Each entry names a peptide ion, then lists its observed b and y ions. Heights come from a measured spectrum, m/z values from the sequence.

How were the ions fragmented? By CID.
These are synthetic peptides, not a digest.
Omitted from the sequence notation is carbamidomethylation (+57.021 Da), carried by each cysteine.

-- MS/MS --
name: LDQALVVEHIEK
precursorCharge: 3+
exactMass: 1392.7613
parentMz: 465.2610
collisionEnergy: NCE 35
m/z|rel. int.|assignment
147.113|22|y1
195.123|3|y3++
229.118|226|b2
263.653|14|y4++
276.155|25|y2
328.174|17|y5++
357.177|71|b3
377.708|115|y6++
389.239|81|y3
427.243|180|y7++
428.214|87|b4
483.785|166|y8++
503.272|16|b9++
519.303|299|y9++
526.298|43|y4
541.298|47|b5
583.332|683|y10++
624.335|58|b11++
640.846|1000|y11++
655.341|91|y5
739.435|7|b7
754.409|111|y6
853.478|47|y7
868.477|2|b8
966.562|20|y8
1005.536|9|b9
1037.599|5|y9
1118.620|2|b10

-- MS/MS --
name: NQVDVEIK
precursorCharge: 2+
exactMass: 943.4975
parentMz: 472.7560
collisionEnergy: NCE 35
m/z|rel. int.|assignment
147.113|15|y1
243.109|387|b2
260.197|97|y2
342.177|135|b3
389.239|69|y3
415.735|59|y7++
457.204|35|b4
488.308|28|y4
556.273|18|b5
603.335|321|y5
685.315|59|b6
702.403|1000|y6
798.399|31|b7
830.462|7|y7

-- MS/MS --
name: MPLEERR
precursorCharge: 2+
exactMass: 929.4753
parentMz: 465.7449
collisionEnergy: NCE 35
m/z|rel. int.|assignment
175.119|487|y1
229.101|44|b2
295.156|43|y4++
331.220|1000|y2
342.185|183|b3
351.698|246|y5++
378.689|56|b6++
400.225|849|y6++
460.263|219|y3
471.227|104|b4
589.305|162|y4
600.270|772|b5
702.389|114|y5
756.371|317|b6
799.442|85|y6

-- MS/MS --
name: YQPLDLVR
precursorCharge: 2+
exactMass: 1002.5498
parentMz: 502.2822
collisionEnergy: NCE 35
m/z|rel. int.|assignment
175.119|7|y1
251.653|1|y4++
274.187|4|y2
292.129|438|b2
308.195|1|y5++
356.721|32|y6++
387.271|18|y3
389.182|4|b3
420.751|3|y7++
615.382|7|y5
617.293|5|b5
712.435|1000|y6
730.377|2|b6
829.445|5|b7
840.494|1|y7

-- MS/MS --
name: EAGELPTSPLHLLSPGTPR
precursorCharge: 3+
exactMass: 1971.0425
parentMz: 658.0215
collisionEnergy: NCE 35
m/z|rel. int.|assignment
187.113|15|y3++
201.087|4|b2
258.108|8|b3
264.150|14|y5++
272.172|5|y2
307.666|9|y6++
364.208|1|y7++
373.219|6|y3
387.151|15|b4
420.751|1|y8++
430.241|17|y4
489.280|11|y9++
500.235|56|b5
527.294|80|y5
594.348|35|y11++
597.288|6|b6
614.326|101|y6
623.327|10|b12++
637.864|56|y12++
679.869|32|b13++
688.388|25|y13++
698.336|4|b7
723.385|20|b14++
727.410|32|y7
736.915|1000|y14++
771.912|12|b15++
785.368|7|b8
793.457|191|y15++
800.422|4|b16++
840.494|9|y8
857.978|14|y16++
882.420|3|b9
886.489|76|y17++
899.473|3|b18++
977.553|3|y9
995.504|1|b10
1090.637|1|y10
1132.563|1|b11
1187.690|3|y11
1245.647|1|b12
1274.722|1|y12
1358.731|1|b13
1445.763|1|b14

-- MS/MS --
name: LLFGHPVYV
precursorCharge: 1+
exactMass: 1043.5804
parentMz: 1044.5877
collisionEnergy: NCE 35
m/z|rel. int.|assignment
374.244|2|b3
380.218|4|y3
431.265|6|b4
477.271|141|y4
568.324|1000|b5
614.330|36|y5
665.377|79|b6
671.351|90|y6
764.445|541|b7
818.420|161|y7
927.509|800|b8
931.504|16|y8

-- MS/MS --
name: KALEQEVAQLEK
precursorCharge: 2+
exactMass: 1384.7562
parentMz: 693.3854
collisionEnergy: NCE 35
m/z|rel. int.|assignment
200.139|34|b2
276.155|141|y2
313.223|101|b3
350.187|6|b6++
389.239|288|y3
399.721|21|b7++
435.240|47|b8++
442.266|221|b4
472.756|24|y8++
499.269|131|b9++
517.298|216|y4
537.277|10|y9++
555.811|114|b10++
570.325|107|b5
588.335|659|y5
593.819|36|y10++
620.333|34|b11++
629.338|68|y11++
687.404|319|y6
699.367|140|b6
798.436|562|b7
816.446|565|y7
869.473|383|b8
944.505|810|y8
997.531|601|b9
1073.547|630|y9
1110.615|543|b10
1186.631|801|y10
1239.658|627|b11
1257.668|1000|y11

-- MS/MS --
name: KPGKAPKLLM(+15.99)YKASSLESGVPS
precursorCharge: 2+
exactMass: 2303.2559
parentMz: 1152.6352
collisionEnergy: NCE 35
m/z|rel. int.|assignment
359.193|1|y4
411.271|5|b4
446.225|1|y5
482.309|13|b5
531.277|1|y11++
575.267|1|y6
579.361|2|b6
622.365|1|b11++
686.327|1|y13++
686.413|1|b12++
688.351|1|y7
707.456|8|b7
721.931|1|b13++
765.447|1|b14++
775.383|2|y8
799.411|1|y15++
808.963|2|b15++
820.540|8|b8
862.415|3|y9
863.458|2|y16++
865.505|13|b16++
911.985|6|y17++
930.027|71|b17++
933.452|18|y10
933.624|18|b9
947.503|3|y18++
973.543|26|b18++
1002.053|46|b19++
1011.551|23|y19++
1040.061|113|y20++
1051.588|1000|b20++
1061.547|10|y11
1080.660|10|b10
1088.588|26|y21++
1100.114|26|b21++
1224.611|6|y12
1243.723|8|b11
1371.646|21|y13
1371.818|21|b12
1442.855|10|b13
1484.730|5|y14
1529.887|4|b14
1597.814|5|y15
1616.919|3|b15
1725.909|1|y16
1730.003|4|b16
1822.962|16|y17
1859.046|2|b17
1893.999|7|y18
1946.078|1|b18

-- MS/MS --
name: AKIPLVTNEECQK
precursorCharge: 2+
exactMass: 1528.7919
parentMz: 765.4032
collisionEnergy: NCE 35
m/z|rel. int.|assignment
275.171|5|y2
313.223|139|b3
362.242|1|b7++
404.169|3|y6++
410.276|3|b4
419.263|2|b8++
435.202|25|y3
454.693|4|y7++
504.227|4|y8++
523.360|18|b5
548.306|3|b10++
564.245|34|y4
609.295|207|y10++
622.429|70|b6
628.321|3|b11++
665.837|206|y11++
692.350|9|b12++
693.287|15|y5
723.476|15|b7
729.885|14|y12++
807.330|36|y6
837.519|5|b8
908.378|175|y7
966.562|21|b9
1007.446|77|y8
1095.604|19|b10
1120.530|26|y9
1217.583|1000|y10
1255.635|14|b11
1330.667|63|y11
1383.694|13|b12

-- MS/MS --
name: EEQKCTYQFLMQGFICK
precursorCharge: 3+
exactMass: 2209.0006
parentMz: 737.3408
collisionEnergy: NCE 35
m/z|rel. int.|assignment
258.127|16|b4++
259.092|22|b2
284.152|11|y4++
307.143|280|y2
338.142|4|b5++
376.692|63|y6++
387.151|29|b3
388.666|13|b6++
420.228|233|y3
442.212|136|y7++
470.197|33|b7++
498.754|106|y8++
515.246|55|b4
534.227|98|b8++
567.296|398|y4
572.288|157|y9++
607.761|306|b9++
624.317|1000|y5
636.317|105|y10++
664.303|369|b10++
675.277|80|b5
729.823|73|b11++
752.376|468|y6
768.373|17|y12++
776.324|89|b6
793.853|514|b12++
822.363|514|b13++
848.388|55|y13++
883.416|823|y7
895.897|372|b14++
912.436|38|y14++
939.388|122|b7
952.440|593|b15++
976.465|70|y15++
996.501|237|y8
1032.455|557|b16++
1067.446|112|b8
1143.569|159|y9
1214.515|74|b9
1271.628|25|y10
1327.599|79|b10
1434.691|2|y11
1458.639|21|b11
1586.698|2|b12
1695.769|1|y13
1790.788|2|b14

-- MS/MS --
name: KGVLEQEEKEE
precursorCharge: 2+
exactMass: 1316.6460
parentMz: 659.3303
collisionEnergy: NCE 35
m/z|rel. int.|assignment
186.124|5|b2
277.103|41|y2
285.192|38|b3
332.145|1|y5++
396.175|31|y6++
398.276|112|b4
405.198|107|y3
457.235|4|b8++
517.238|14|y8++
521.282|62|b9++
527.319|156|b5
534.241|128|y4
566.772|8|y9++
585.804|1000|b10++
663.283|1|y5
784.420|272|b7
791.342|61|y6
913.463|538|b8
920.384|93|y7
1033.468|91|y8
1041.557|460|b9
1132.537|38|y9
1170.600|11|b10
1189.558|188|y10

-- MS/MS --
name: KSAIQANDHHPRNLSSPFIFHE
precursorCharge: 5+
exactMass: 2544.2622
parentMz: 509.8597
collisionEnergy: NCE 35
m/z|rel. int.|assignment
148.060|4|y1
200.631|1|b4++
216.598|8|y3++
264.661|11|b5++
273.140|151|y4++
285.119|80|y2
287.171|3|b3
322.498|2|b9+++
357.201|1|b7++
368.184|2|b10+++
395.200|449|y6++
400.255|13|b4
400.535|13|b11+++
432.188|625|y3
438.716|42|y7++
482.232|14|y8++
483.244|5|b9++
490.583|11|b13+++
527.604|10|y13+++
528.278|18|b14+++
528.314|18|b5
545.272|1000|y4
551.773|54|b10++
557.289|105|b15+++
573.290|21|y14+++
595.796|21|y10++
599.351|13|b6
600.299|88|b11++
611.632|21|y15+++
649.647|18|y16+++
673.326|78|y17+++
673.846|78|y11++
678.350|5|b12++
692.340|167|y5
705.368|69|b19+++
713.394|2|b7
716.012|19|y18+++
722.373|2|y12++
735.371|2|b13++
753.707|1|y19+++
754.391|8|b20+++
777.386|2|y20+++
789.393|47|y6
806.396|11|y21+++
828.421|21|b8
835.430|5|b15++
859.432|1|y14++
876.425|4|y7
878.945|27|b16++
916.945|1|y15++
927.472|1|b17++
965.480|2|b9
1001.006|2|b18++
1057.548|1|b19++

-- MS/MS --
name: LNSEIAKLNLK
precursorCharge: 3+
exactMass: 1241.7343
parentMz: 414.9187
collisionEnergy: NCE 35
m/z|rel. int.|assignment
147.113|14|y1
187.624|3|y3++
228.134|127|b2
244.166|8|y4++
260.197|6|y2
308.213|10|y5++
315.166|8|b3
343.732|29|y6++
374.240|6|y3
378.716|6|b7++
400.274|140|y7++
435.258|5|b8++
444.209|4|b4
464.795|21|y8++
487.324|17|y4
492.280|5|b9++
508.311|1000|y9++
548.822|28|b10++
557.293|239|b5
565.332|637|y10++
615.419|5|y5
628.330|2|b6
686.456|10|y6
756.425|2|b7
799.540|3|y7
869.509|1|b8
983.552|3|b9